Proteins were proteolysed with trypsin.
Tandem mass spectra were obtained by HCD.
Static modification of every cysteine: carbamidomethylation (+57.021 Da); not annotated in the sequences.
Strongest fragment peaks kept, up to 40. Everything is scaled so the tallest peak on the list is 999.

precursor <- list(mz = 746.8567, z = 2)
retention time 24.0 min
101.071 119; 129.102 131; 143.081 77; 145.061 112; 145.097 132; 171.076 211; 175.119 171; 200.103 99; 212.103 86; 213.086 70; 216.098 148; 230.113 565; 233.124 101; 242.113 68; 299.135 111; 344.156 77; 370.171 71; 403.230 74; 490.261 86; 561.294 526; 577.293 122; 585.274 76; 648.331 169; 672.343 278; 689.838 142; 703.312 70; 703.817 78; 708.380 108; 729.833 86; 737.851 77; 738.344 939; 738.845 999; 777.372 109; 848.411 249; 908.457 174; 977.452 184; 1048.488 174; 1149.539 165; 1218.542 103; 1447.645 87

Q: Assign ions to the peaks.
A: 403.230 is y5, 490.261 is y6 +S, 577.293 is y7 +S, 648.331 is y8 +A, 777.372 is y9 +E, 848.411 is y10 +A, 977.452 is y11 +E, 1048.488 is y12 +A, 1149.539 is y13 +T, 145.061 is b2 +SG, 216.098 is b3 +A, 344.156 is b4 +Q, 129.102 is y1-H2O, 200.103 is internal GAA, 101.071 is imm Q

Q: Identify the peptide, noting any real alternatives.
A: SGAQTAEAEASSGGAAK [very likely, 90%]

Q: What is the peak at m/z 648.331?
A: At m/z 648.331 the ion is y8, which denotes the last 8 residues (ASSGGAAK), charge 1+.

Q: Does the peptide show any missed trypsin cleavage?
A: The peptide contains none.